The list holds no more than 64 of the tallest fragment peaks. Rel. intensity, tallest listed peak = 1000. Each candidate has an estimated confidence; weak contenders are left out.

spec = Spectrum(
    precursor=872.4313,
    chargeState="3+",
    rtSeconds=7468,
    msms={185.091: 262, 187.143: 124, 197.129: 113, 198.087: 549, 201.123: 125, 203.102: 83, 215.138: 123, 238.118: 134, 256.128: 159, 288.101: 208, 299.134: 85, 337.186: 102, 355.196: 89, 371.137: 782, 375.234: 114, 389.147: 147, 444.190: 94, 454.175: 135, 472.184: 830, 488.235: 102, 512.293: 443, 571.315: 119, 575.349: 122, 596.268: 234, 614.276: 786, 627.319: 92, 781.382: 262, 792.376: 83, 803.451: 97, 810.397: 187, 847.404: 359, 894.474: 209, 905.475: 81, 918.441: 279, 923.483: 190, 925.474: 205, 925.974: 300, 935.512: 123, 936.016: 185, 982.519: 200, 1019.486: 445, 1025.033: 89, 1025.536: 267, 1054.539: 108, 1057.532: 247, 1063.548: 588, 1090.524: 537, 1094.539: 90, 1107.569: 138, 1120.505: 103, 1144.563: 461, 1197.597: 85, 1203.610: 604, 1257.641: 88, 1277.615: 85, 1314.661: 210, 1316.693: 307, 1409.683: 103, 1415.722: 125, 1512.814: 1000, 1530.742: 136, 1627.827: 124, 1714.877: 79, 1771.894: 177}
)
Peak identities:
y3 +TVR 375.234
y4 +H 512.293
y5 +D 627.319
y7 +GY 847.404
y8 +A 918.441
y9 +T 1019.486
y10 +A 1090.524
y11 +L 1203.610
y12 +I 1316.693
y14 +PV 1512.814
y15 +D 1627.827
y16 +S 1714.877
y17 +G 1771.894
y21++ 1063.548
b2 +(+42.01)-MN 288.101
b3 +T 389.147
y21-H2O++ 1054.539
b3-H2O 371.137
b4-H2O 472.184
internal-TT-H2O 185.091
internal-PV 197.129
internal-TV 201.123
internal-TT 203.102
internal-TPG-H2O 238.118
internal-TPG 256.128
internal-PGTV 355.196
Interpretation: (+42.01)-MNTTPGTVGSDPVILATAGYDHTVR
Match confidence: 0.99
Not ruled out: none found
Modified residues: acetylation on the N-terminus | Monoisotopic mass: 2614.2697 Da | Precursor mass error: +0.9 ppm | Intensity explained: 54% | Backbone bonds with an ion: 16 of 24 | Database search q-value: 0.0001 | Protein: Target of rapamycin complex subunit LST8 (Mlst8, Q9DCJ1) | Location: 1-25 | Organism: Mus musculus | Measured neutral mass: 2614.272 Da | Residues whose order the peaks leave open: M1-N2, P5-V8, P12-V13, G19-Y20, T23-R25
Looks chimeric with: ITDTGLSYLSTMSSLR (2+, m/z 872.95): b2 215.138, b5 488.235, y7 781.382, y8 894.474, y9 1057.532, y10 1144.563, y11 1257.641, y12 1314.661, y13 1415.722, y14 1530.742

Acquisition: Material from Mus musculus was analysed. The sample: material: whole brain; genotype: microglia-specific Grb2 knockout (Cx3cr1-Cre Grb2 fl/fl); health: hydrocephalus. Proteins were cut into peptides with trypsin. These are HCD spectra acquired on Q Exactive Plus.